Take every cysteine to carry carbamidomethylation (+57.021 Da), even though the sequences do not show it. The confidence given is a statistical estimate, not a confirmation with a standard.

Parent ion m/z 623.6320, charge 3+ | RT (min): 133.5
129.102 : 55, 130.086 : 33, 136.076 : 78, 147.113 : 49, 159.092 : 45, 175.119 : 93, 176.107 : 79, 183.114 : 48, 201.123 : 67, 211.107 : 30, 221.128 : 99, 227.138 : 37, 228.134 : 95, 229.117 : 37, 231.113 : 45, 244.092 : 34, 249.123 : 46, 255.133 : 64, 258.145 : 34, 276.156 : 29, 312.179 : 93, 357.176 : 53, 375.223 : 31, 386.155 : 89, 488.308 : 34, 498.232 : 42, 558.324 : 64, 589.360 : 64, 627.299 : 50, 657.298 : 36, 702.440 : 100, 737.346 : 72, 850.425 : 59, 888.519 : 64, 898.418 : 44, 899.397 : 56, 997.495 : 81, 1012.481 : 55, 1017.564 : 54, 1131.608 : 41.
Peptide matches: {"(ac)-IDDLQMVLNQTEDHR": "85%", "none of these": "15%"}
Modifications: acetylation on the N-terminus
Molecular formula: C77H125N23O29S
Matched intensity: 25%
Bonds covered: 7 of 14
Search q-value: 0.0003
From protein: V-type proton ATPase 116 kDa subunit a 1 (Atp6v0a1, Q9Z1G4)
Residues: 272-286
Organism: Mus musculus
Observed mass: 1867.874 Da
Order taken from the database: I1-D3, L4-Q5, M6-V7, N9-Q10, T11-D13
Labelled peaks: 175.12 (y(1)), 312.18 (y(2)), 357.18 (int DLQ), 386.16 (b(3)), 498.23 (y(8)-17^2+), 627.30 (b(5)), 657.30 (y(5)), 899.40 (y(7)), 1012.48 (y(8))

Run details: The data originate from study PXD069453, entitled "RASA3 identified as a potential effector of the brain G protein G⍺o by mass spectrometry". Taxon: Mus musculus. Proteins were proteolysed with trypsin. Acquisition: HCD on Q Exactive Plus.